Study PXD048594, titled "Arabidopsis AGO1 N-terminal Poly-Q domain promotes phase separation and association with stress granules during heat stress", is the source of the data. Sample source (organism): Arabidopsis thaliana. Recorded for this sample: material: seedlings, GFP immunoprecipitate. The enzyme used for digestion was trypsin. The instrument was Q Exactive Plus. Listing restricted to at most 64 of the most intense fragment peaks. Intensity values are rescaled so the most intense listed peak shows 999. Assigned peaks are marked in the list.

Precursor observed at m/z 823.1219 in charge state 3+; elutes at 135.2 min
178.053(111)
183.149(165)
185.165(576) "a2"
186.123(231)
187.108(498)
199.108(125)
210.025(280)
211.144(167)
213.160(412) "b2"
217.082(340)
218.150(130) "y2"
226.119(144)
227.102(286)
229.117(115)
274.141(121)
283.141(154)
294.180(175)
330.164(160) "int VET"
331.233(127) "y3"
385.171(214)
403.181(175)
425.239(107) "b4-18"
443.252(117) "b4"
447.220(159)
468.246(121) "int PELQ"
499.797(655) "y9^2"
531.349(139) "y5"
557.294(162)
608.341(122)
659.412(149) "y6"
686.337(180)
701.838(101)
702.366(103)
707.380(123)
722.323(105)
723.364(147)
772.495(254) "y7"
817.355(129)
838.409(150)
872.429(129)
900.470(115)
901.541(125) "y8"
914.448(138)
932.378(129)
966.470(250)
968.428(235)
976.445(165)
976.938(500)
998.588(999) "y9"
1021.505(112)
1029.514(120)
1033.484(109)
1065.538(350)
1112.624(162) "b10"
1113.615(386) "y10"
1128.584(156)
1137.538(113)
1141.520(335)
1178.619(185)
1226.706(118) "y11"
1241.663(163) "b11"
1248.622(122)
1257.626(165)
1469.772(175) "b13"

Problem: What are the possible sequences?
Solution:
- IVETIKEEGIELDPELQSILAK, 99%

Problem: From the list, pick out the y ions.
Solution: y2, y3, y5, y6, y7, y8, y9, y10 and y11.

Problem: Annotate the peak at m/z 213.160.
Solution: The ion observed at m/z 213.160 is b2. It represents the first 2 residues (IV), charge 1+.

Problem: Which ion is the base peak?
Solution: The identity of the m/z 998.588 peak is y9: the last 9 residues (PELQSILAK), charge 1+.